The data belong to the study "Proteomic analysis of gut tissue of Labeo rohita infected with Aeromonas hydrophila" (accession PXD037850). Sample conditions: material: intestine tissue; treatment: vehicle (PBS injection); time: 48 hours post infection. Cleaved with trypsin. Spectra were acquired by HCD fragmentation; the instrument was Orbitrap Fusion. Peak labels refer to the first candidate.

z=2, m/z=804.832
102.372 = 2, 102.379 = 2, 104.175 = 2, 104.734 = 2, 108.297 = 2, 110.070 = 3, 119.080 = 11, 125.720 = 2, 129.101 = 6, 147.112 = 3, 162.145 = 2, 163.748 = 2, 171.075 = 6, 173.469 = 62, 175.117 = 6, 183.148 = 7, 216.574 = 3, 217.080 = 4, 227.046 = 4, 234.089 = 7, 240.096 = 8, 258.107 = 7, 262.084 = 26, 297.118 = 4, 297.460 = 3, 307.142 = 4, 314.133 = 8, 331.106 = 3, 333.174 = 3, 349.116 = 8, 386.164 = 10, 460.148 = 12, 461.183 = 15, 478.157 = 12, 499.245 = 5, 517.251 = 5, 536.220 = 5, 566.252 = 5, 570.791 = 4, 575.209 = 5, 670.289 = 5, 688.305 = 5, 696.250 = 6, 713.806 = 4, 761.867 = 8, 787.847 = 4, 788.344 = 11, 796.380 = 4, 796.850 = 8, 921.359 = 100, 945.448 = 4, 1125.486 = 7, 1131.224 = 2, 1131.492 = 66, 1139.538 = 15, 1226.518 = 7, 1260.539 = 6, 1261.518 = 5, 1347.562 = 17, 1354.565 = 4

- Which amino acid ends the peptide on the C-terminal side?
  R = arginine.

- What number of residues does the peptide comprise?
  Its length is 14 residues.

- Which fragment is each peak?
  175.117 -> y1, 536.220 -> y5, 696.250 -> y6, 921.359 -> y8, 461.183 -> y8^2, 1131.492 -> y10, 566.252 -> y10^2, 1260.539 -> y11, 1347.562 -> y12, 262.084 -> b2, 349.116 -> b3, 478.157 -> b4, 575.209 -> b5, 331.106 -> b3-H2O, 460.148 -> b4-H2O, 670.289 -> b6-H2O, 234.089 -> a2, 217.080 -> int. SE, 314.133 -> int. SEP

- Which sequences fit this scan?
  TC[Carbamidomethyl]SEPIPQC[Carbamidomethyl]GGSC[Carbamidomethyl]R (firm, 99%)

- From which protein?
  Properdin (H4Q32_007345, A0ABQ8MFP8), residues 150 to 163.

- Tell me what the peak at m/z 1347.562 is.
  m/z: 1347.562 | Ion: y12 | Description: the last 12 residues (SEPIPQCGGSCR), charge 1+

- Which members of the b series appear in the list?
  b2, b3, b4 and b5.

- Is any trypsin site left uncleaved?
  None were missed.